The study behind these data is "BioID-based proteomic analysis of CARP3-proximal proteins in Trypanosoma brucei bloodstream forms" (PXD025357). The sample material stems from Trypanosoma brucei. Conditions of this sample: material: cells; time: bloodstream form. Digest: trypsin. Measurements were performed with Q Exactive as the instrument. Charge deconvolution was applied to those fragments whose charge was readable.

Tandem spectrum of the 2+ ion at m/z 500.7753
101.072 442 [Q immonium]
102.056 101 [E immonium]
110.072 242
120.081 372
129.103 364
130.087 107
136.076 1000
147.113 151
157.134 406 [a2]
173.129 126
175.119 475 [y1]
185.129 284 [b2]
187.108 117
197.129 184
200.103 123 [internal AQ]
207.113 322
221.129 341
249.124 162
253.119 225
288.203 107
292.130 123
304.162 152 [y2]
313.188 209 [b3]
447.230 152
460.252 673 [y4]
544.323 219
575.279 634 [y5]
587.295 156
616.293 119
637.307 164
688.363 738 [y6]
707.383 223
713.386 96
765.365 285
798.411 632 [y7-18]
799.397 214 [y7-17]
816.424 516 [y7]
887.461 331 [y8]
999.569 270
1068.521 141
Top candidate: LAQLDGVER 0.99
Modifications: none
Calculated monoisotopic mass: 999.5349 Da
Precursor error: +1.1 ppm
Protein: Vacuolar protein sorting-associated protein 35 (Tb10.70.5460, Q38C17)
Protein positions: 252-260
Species: Trypanosoma brucei
Neutral mass: 999.536 Da
Order taken from the database: G6-V7